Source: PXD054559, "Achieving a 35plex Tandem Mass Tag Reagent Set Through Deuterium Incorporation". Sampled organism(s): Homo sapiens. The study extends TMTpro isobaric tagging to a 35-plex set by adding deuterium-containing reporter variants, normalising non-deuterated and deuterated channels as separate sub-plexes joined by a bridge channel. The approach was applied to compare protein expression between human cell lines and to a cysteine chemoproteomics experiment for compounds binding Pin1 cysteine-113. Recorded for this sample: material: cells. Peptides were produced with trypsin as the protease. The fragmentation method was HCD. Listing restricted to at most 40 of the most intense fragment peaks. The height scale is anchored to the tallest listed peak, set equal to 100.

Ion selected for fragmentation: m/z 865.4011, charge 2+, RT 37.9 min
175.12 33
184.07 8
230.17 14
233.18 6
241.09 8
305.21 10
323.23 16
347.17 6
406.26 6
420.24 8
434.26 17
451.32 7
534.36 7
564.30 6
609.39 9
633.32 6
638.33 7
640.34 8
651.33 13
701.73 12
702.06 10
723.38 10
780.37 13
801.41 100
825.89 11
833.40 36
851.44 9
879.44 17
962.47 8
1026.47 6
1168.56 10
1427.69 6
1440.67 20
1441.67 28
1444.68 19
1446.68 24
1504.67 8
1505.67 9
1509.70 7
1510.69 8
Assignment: [TMTpro]-EGTGTEM[Oxidation]PM[Oxidation]IGDR (confidence 0.90)
Modified residues: a TMTpro tag on the N-terminus, oxidation on M7 and oxidation on M9 | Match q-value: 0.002 | Taxon: Homo sapiens | Order not shown by the fragments: G2-E6, P8-I10
Ion assignments:
- 175.12: y1
- 347.17: y3
- 434.26: b1
- 879.44: b6
- 1026.47: b7
- 1440.67: b11
- 640.34: y6-CH4SO
- 962.47: b7-CH4SO
- 406.26: a1
- 851.44: a6
- 833.40: p-CH4SO^2+
- 305.21: whole tag
- 1441.67: b11 iso1